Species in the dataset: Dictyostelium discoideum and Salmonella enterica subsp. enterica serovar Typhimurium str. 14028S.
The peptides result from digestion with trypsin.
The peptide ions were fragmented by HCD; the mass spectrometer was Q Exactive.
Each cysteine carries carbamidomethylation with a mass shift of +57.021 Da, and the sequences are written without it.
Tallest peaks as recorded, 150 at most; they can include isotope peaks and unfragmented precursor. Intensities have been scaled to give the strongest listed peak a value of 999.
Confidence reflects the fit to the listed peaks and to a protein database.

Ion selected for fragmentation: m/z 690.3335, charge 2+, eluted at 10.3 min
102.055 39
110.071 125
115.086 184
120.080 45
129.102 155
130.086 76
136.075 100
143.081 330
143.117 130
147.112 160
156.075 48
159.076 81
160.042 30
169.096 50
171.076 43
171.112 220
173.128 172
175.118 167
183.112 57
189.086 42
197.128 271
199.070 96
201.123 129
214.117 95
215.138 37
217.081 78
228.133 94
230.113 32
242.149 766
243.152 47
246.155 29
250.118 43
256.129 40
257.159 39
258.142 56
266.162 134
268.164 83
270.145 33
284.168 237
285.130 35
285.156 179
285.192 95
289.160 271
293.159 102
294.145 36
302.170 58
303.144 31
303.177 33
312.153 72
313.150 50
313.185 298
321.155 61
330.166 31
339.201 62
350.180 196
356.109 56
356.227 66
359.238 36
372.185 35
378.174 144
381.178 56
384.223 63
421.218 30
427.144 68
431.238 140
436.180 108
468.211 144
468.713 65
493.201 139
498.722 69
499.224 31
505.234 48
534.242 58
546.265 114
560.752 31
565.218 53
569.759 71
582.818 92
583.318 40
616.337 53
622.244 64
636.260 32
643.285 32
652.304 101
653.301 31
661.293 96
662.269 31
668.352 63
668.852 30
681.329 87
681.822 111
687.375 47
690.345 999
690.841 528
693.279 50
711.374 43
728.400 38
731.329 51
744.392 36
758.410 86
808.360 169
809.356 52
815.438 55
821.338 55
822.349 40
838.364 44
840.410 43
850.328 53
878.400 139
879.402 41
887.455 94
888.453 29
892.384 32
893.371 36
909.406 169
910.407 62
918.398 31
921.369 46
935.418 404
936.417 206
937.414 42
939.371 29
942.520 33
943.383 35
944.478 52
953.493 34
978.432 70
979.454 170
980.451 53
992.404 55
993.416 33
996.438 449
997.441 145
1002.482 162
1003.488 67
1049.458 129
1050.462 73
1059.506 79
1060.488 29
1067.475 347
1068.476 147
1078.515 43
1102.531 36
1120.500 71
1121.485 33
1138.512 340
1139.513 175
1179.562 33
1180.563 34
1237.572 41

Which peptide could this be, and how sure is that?
1) AAVAASTFDN(+0.98)FHK - high

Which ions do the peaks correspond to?
147.11 (y1) | 284.17 (y2) | 431.24 (y3) | 546.27 (y4) | 661.29 (y5) | 808.36 (y6) | 909.41 (y7) | 996.44 (y8) | 498.72 (y8++) | 1067.48 (y9) | 534.24 (y9++) | 1138.51 (y10) | 569.76 (y10++) | 1237.57 (y11) | 143.08 (b2) | 242.15 (b3) | 313.19 (b4) | 384.22 (b5) | 129.10 (y1-H2O) | 130.09 (y1-NH3) | 266.16 (y2-H2O) | 643.29 (y5-H2O) | 892.38 (y7-NH3) | 978.43 (y8-H2O) | 1049.46 (y9-H2O) | 1120.50 (y10-H2O) | 1121.49 (y10-NH3) | 560.75 (y10-H2O++) | 115.09 (a2) | 285.19 (a4) | 356.23 (a5) | 681.33 (p-H2O++) | 681.82 (p-NH3++) | 143.12 (int(AV-CO)) | 159.08 (int(AS)) | 171.08 (int(ST-H2O)) | 171.11 (int(AV)) | 189.09 (int(ST)) | 230.11 (int(AAS)) | 110.07 (imm. H) | 120.08 (imm. F) | 243.15 (b3 isotope) | 499.22 (y8++ isotope) | 809.36 (y6 isotope) | 910.41 (y7 isotope) | 997.44 (y8 isotope) | 1050.46 (y9-H2O isotope) | 1068.48 (y9 isotope) | 1139.51 (y10 isotope)

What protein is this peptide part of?
Major vault protein beta (mvpB, P54659, Dictyostelium discoideum), residues 578 to 590.

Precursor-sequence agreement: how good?
The m/z calculates to 690.3331, so the error is +0.5 ppm.

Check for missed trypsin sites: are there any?
No missed sites.